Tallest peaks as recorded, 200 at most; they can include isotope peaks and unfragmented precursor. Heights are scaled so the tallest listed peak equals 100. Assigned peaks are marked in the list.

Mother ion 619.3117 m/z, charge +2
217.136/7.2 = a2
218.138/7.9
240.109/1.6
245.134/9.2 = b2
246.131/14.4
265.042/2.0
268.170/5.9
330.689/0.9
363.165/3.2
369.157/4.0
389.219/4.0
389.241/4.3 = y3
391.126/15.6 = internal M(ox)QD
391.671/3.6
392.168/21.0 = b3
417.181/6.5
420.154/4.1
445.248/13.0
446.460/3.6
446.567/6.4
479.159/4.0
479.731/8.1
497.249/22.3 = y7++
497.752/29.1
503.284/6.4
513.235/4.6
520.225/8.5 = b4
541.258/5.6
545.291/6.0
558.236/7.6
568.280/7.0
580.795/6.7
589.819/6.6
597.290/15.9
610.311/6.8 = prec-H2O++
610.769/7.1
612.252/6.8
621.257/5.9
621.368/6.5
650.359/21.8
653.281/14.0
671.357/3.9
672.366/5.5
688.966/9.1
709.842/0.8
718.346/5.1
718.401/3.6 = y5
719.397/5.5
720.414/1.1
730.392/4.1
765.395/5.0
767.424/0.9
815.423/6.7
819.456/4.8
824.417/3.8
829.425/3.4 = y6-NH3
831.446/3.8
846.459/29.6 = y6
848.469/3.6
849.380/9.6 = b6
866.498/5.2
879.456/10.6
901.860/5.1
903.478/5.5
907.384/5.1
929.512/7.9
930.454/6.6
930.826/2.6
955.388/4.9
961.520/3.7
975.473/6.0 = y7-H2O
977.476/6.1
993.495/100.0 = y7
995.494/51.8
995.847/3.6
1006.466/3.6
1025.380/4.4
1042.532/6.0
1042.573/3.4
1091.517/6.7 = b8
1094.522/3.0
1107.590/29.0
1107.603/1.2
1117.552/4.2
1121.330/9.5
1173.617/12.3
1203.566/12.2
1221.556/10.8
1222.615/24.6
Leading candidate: MIM(ox)QDK(hib)LEK - fairly confident, 90%
Molecular formula: C52H92N12O18S2
Calculated monoisotopic mass: 1236.6094 Da
Intensity explained: 31%
Observed mass: 1236.609 Da
Order not shown by the fragments: M1-I2, D5-K6, L7-E8

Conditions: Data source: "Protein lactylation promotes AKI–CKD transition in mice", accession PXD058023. This one is from Mus musculus. Conditions of this sample: material: kidney. The proteins had been digested by trypsin. MS instrument: timsTOF Pro. Charge deconvolution was applied to those fragments whose charge was readable.